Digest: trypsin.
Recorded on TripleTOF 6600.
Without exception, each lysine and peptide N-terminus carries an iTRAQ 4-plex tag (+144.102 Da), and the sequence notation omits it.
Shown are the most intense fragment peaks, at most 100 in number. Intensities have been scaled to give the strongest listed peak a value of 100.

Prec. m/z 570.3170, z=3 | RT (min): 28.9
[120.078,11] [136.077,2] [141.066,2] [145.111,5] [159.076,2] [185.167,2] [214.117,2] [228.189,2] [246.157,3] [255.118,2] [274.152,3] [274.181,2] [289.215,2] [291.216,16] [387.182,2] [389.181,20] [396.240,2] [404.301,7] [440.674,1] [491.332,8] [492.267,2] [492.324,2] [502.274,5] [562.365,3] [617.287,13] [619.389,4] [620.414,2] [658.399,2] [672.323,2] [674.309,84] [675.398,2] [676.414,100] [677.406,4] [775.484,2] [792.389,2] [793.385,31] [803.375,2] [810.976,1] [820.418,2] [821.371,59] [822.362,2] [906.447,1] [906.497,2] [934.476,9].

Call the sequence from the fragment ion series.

With a charge of 3+, the precursor at m/z 570.3170 amounts to 1707.929 Da as a neutral molecule.

y ions, from the C-terminus, starting at water plus a proton (19.018):
y1 291.216: +272.198 = K(+144.10)
y2 404.301: +113.085 = L/I
y3 491.332: +87.031 = S
y4 562.365: +71.033 = A
y5 619.389: +57.024 = G
y6 676.414: +57.025 = G
y7 775.484: +99.070 = V
Spacing between the final y ion and MH+: 933.45 = a stretch of undetermined residues

b ladder, starting at 1.007 for a proton, read from the N-terminus:
b1 274.152: +273.145 = E with the terminal +144.10
b2 389.181: +115.029 = D
b3 502.274: +113.093 = L/I
b4 617.287: +115.013 = D
b5 674.309: +57.022 = G
b6 821.371: +147.062 = F

b 821.371 plus y 775.484 differs from the neutral mass plus two protons by 113.09 = L/I

Matched to EDIDGFLVGGASLK, 1707.929 Da calc. Note that the steps do not separate L from I.

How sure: almost certain
Ions assigned: 120.078 [F immonium]; 141.066 [internal AS-18]; 145.111 [cleaved tag]; 159.076 [internal AS]; 214.117 [internal VGG]; 246.157 [a1]; 274.152 [b1]; 291.216 [y1]; 389.181 [b2]; 404.301 [y2]; 491.332 [y3]; 502.274 [b3]; 562.365 [y4]; 617.287 [b4]; 619.389 [y5]; 658.399 [y6-18]; 674.309 [b5]; 676.414 [y6]; 677.406 [y6 M+1]; 775.484 [y7]; 793.385 [a6]; 803.375 [b6-18]; 821.371 [b6]; 822.362 [b6 M+1]; 934.476 [b7]